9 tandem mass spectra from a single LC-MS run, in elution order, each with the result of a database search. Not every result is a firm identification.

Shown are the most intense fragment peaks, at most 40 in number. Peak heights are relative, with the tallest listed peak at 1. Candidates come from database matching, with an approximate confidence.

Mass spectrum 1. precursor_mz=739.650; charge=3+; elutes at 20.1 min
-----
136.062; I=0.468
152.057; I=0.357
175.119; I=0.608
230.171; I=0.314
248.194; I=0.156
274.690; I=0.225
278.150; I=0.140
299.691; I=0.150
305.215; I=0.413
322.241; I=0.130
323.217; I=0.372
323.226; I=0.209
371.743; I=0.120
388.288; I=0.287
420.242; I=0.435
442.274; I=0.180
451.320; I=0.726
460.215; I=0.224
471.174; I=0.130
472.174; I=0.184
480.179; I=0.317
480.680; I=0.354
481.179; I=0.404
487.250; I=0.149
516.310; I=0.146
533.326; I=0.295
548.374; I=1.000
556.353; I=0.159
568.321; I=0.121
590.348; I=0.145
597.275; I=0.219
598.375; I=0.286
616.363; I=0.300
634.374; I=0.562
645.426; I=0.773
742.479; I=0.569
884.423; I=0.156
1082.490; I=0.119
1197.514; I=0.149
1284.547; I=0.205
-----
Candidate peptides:
- [TMTpro]-DLTHSDSESSLHM[Oxidation]S[Phospho]DR, 30%
- [TMTpro]-DLTHSDSESS[Phospho]LHM[Oxidation]SDR, 30%
- [TMTpro]-DLTHSDSES[Phospho]SLHM[Oxidation]SDR, 15%
- [TMTpro]-DLTHSDS[Phospho]ESSLHM[Oxidation]SDR, 10%
Same sequence; the site is what is uncertain.
Species: Mus musculus
Assigned peaks, taking the likeliest candidate: 175.119 is y(1), 420.242 is b(1), 533.326 is b(2), 634.374 is b(3), 487.250 is b(6)²⁺, 616.363 is b(3)-H2O, 305.215 is whole tag

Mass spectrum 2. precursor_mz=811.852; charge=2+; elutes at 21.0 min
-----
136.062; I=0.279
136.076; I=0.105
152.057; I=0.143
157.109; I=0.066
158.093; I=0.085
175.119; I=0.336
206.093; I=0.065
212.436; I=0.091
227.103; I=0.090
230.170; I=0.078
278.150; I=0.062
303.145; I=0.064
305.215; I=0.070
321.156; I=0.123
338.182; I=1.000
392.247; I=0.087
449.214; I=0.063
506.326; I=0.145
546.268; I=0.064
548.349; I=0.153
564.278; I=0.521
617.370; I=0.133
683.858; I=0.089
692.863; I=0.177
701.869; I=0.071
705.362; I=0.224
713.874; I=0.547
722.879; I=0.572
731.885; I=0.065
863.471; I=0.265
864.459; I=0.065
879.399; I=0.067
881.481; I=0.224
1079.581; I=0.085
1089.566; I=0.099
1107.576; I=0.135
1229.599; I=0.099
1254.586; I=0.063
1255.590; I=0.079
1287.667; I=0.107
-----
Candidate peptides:
- [TMTpro]-SRS[Phospho]YT[Phospho]PEYR, 50%
- [TMTpro]-SRSY[Phospho]T[Phospho]PEYR, 35%
- [TMTpro]-SRS[Phospho]Y[Phospho]TPEYR, 15%
Same sequence; the site is what is uncertain.
Species: Mus musculus
Assigned peaks, taking the likeliest candidate: 175.119 is y(1), 338.182 is y(2), 564.278 is y(4), 392.247 is b(1), 548.349 is b(2), 157.109 is y(1)-H2O, 158.093 is y(1)-NH3, 321.156 is y(2)-NH3, 449.214 is y(3)-H2O, 546.268 is y(4)-H2O, 617.370 is b(3)-H3PO4, 136.076 is Imm-Y, 305.215 is whole tag

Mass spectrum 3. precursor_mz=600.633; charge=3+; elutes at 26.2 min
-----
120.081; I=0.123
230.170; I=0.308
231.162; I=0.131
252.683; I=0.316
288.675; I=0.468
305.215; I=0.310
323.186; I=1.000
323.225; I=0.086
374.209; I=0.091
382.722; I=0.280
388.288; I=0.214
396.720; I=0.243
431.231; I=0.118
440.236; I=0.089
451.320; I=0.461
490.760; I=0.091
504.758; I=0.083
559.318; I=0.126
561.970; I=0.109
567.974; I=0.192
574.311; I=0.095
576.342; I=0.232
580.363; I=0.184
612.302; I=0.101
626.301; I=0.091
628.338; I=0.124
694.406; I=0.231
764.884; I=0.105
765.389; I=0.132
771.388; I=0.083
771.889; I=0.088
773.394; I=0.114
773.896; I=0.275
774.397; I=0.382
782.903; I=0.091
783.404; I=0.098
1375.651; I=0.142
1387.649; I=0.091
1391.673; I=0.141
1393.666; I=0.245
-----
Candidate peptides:
- [TMTpro]-RDS[Phospho]FSENEK[TMTpro], 99%
Share of listed intensity explained: 50%
Backbone bonds with an ion: 5 of 8
Stretches of unproven order: S3-E6
Assigned peaks: 451.320 is y(1), 580.363 is y(2), 694.406 is y(3), 231.162 is b(1)²⁺, 576.342 is b(2), 288.675 is b(2)²⁺, 559.318 is b(2)-NH3, 323.186 is b(3)-H3PO4²⁺, 396.720 is b(4)-H3PO4²⁺, 440.236 is b(5)-H3PO4²⁺, 504.758 is b(6)-H3PO4²⁺, 626.301 is b(8)-H3PO4²⁺, 567.974 is prec-H3PO4³⁺, 120.081 is Imm-F, 305.215 is whole tag

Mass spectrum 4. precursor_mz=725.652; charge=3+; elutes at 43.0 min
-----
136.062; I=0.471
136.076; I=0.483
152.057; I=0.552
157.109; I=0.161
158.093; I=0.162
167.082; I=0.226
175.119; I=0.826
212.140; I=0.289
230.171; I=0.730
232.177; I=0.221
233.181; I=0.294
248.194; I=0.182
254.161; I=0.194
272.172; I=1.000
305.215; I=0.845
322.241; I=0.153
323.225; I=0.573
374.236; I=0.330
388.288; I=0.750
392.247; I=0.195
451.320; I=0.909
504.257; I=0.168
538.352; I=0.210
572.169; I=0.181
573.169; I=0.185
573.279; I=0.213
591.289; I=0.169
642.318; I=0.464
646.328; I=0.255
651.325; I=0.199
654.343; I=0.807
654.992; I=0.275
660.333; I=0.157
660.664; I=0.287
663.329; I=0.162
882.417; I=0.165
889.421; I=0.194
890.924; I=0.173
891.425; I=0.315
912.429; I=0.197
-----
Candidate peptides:
- [TMTpro]-SFDY[Phospho]NYRRSYS[Phospho]PR, 60%
- [TMTpro]-SFDYNY[Phospho]RRSYS[Phospho]PR, 15%
- [TMTpro]-SFDYNYRRS[Phospho]YS[Phospho]PR, 15%
Same sequence; the site is what is uncertain.
Species: Mus musculus
Assigned peaks, taking the likeliest candidate: 175.119 is y(1), 272.172 is y(2), 392.247 is b(1), 654.343 is b(3), 157.109 is y(1)-H2O, 158.093 is y(1)-NH3, 254.161 is y(2)-H2O, 504.257 is y(4)-H3PO4, 591.289 is y(5)-H3PO4, 136.076 is Imm-Y, 305.215 is whole tag

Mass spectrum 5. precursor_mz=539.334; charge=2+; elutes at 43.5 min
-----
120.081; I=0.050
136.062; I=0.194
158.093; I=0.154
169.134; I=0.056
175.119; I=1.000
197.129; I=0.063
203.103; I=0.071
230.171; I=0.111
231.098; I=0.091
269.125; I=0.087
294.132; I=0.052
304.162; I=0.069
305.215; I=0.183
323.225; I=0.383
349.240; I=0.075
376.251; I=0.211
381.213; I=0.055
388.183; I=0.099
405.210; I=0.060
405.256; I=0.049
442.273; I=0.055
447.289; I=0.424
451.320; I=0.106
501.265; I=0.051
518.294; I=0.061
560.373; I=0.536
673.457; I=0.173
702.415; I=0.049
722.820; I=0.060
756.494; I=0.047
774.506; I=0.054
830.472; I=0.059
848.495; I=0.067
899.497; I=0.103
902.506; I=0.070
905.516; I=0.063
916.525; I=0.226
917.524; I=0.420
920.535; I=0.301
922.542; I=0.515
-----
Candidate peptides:
- [TMTpro]-AALLTER, 99%
Share of listed intensity explained: 51%
Backbone bonds with an ion: 6 of 6
Stretches of unproven order: none
Assigned peaks: 175.119 is y(1), 304.162 is y(2), 405.210 is y(3), 518.294 is y(4), 702.415 is y(6), 376.251 is b(1), 447.289 is b(2), 560.373 is b(3), 673.457 is b(4), 774.506 is b(5), 158.093 is y(1)-NH3, 388.183 is y(3)-NH3, 501.265 is y(4)-NH3, 756.494 is b(5)-H2O, 203.103 is int(TE-CO), 231.098 is int(TE), 305.215 is whole tag

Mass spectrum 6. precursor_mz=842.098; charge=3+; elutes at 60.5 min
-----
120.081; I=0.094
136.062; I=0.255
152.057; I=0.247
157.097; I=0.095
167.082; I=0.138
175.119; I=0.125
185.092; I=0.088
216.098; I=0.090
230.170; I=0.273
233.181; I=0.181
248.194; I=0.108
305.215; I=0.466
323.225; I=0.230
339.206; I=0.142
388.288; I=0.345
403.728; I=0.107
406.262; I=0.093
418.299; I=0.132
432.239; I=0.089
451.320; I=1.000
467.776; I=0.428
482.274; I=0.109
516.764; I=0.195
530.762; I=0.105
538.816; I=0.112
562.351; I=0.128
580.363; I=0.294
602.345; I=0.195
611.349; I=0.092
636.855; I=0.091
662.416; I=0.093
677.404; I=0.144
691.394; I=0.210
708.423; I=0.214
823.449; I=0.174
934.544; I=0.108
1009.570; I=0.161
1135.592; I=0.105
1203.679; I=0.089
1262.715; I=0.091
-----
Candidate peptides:
- [Acetyl]-MEARTIS[Phospho]FGK[TMTpro]NGEEPK[TMTpro], 50%
- [Acetyl]-MEART[Phospho]ISFGK[TMTpro]NGEEPK[TMTpro], 30%
- [Acetyl]-MEART[Phospho]ISFGK[TMTpro]NGEPEK[TMTpro], 5%
Assigned peaks, taking the likeliest candidate: 451.320 is y(1), 677.404 is y(3), 339.206 is y(3)²⁺, 403.728 is y(4)²⁺, 432.239 is y(5)²⁺, 120.081 is Imm-F

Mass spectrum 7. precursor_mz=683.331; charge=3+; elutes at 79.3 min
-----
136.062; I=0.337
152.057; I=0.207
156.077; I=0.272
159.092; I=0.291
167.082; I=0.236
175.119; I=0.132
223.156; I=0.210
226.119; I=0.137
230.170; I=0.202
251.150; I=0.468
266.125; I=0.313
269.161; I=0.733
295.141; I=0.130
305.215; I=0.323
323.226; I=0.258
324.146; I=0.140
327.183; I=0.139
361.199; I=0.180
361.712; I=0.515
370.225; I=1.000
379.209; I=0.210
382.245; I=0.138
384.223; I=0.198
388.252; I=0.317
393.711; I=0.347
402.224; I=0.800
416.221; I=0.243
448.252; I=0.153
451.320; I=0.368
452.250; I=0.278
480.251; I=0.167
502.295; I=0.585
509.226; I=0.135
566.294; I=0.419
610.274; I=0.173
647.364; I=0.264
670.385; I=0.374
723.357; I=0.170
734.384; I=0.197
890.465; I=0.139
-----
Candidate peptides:
- [TMTpro]-M[Oxidation]NVS[Phospho]PQTGWHQLHL, 98%
Share of listed intensity explained: 35%
Backbone bonds with an ion: 6 of 13
Species: Mus musculus
Stretches of unproven order: V3-T7, G8-W9, H10-Q11, H13-L14
Assigned peaks: 269.161 is y(2), 382.245 is y(3), 647.364 is y(5), 890.465 is y(7), 452.250 is b(1), 566.294 is b(2), 251.150 is y(2)-H2O, 502.295 is b(2)-CH4SO, 734.384 is b(4)-H3PO4, 379.209 is int(HQL), 509.226 is int(GWHQ), 159.092 is Imm-W, 305.215 is whole tag

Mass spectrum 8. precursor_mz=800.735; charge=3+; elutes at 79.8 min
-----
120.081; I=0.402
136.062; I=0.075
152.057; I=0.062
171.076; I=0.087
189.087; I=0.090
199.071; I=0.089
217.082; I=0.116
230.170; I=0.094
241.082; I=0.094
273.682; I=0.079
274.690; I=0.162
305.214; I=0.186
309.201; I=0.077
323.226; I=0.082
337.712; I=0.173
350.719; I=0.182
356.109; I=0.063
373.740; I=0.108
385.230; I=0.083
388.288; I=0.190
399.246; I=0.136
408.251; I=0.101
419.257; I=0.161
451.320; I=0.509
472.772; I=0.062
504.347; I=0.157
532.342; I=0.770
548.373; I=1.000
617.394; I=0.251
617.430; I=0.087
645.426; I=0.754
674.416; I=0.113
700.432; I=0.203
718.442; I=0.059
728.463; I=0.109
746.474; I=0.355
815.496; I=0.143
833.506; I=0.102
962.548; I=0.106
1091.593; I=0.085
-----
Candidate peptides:
- [TMTpro]-GGLLTSEEDSGFSTS[Phospho]PK[TMTpro], 98%
Share of listed intensity explained: 76%
Backbone bonds with an ion: 9 of 16
Stretches of unproven order: G1-G2, D9-S15
Assigned peaks: 451.320 is y(1), 548.373 is y(2), 274.690 is y(2)²⁺, 419.257 is b(2), 532.342 is b(3), 645.426 is b(4), 746.474 is b(5), 833.506 is b(6), 962.548 is b(7), 1091.593 is b(8), 617.394 is y(3)-H3PO4, 309.201 is y(3)-H3PO4²⁺, 718.442 is y(4)-H3PO4, 728.463 is b(5)-H2O, 815.496 is b(6)-H2O, 504.347 is a(3), 617.430 is a(4), 171.076 is int(TS-H2O), 189.087 is int(TS), 199.071 is int(SE-H2O), 217.082 is int(SE), 120.081 is Imm-F, 305.214 is whole tag

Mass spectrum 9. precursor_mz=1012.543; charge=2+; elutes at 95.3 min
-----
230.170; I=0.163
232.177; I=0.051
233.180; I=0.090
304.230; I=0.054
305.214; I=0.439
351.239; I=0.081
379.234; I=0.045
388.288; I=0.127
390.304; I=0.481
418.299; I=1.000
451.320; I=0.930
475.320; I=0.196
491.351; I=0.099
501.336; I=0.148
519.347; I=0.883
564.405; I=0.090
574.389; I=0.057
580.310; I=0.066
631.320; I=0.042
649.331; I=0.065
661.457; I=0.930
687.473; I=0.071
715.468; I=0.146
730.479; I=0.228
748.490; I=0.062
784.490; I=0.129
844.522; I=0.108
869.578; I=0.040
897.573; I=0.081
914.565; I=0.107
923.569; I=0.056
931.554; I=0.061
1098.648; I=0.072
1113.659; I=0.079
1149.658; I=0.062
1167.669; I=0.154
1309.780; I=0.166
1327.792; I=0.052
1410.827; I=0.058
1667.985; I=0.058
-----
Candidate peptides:
- [TMTpro]-LTPVS[Phospho]LSNS[Phospho]PIK[TMTpro], 95%
Share of listed intensity explained: 75%
Backbone bonds with an ion: 6 of 11
Species: Mus musculus
Stretches of unproven order: P3-V4, S5-S9
Assigned peaks: 451.320 is y(1), 564.405 is y(2), 661.457 is y(3), 418.299 is b(1), 519.347 is b(2), 715.468 is b(4), 730.479 is y(4)-H3PO4, 844.522 is y(5)-H3PO4, 931.554 is y(6)-H3PO4, 501.336 is b(2)-H2O, 784.490 is b(5)-H3PO4, 897.573 is b(6)-H3PO4, 1098.648 is b(8)-H3PO4, 390.304 is a(1), 491.351 is a(2), 687.473 is a(4), 305.214 is whole tag

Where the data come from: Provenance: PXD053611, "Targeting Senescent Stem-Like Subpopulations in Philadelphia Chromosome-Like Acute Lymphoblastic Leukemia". The specimen is from Mus musculus. Digestion protease: trypsin. Instrument: Q Exactive HF; fragmentation: HCD.